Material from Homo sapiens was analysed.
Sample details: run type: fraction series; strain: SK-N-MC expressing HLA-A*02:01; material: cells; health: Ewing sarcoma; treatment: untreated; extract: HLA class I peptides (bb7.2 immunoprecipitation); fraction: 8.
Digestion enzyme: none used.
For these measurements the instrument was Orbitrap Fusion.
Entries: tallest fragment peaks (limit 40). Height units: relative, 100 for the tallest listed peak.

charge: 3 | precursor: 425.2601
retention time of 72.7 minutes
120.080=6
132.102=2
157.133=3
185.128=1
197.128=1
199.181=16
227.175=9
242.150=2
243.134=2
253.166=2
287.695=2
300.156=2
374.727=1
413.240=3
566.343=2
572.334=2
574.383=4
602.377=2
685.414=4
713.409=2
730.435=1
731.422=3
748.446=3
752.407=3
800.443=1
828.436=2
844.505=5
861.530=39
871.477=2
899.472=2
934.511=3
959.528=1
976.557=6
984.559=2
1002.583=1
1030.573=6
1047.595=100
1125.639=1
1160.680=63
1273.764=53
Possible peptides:
#1 LLADIRKGFQL | near certain, 99%
Mods: none | Formula: C59H100N16O15 | Source protein: Inverted formin-2 (INF2, Q27J81) | Residues: 976-986 | Organism: Homo sapiens
Assigned peaks:
132.102,y1 +L
748.446,y6
374.727,y6++
861.530,y7 +I
976.557,y8 +D
1047.595,y9 +A
1160.680,y10 +L
227.175,b2 +LL
413.240,b4 +AD
242.150,y2-H2O
243.134,y2-NH3
731.422,y6-NH3
844.505,y7-NH3
959.528,y8-NH3
1030.573,y9-NH3
572.334,y10-NH3++
1125.639,b10-NH3
199.181,a2
1273.764,precursor
157.133,LA-CO internal
185.128,LA internal
300.156,LAD internal
120.080,imm. F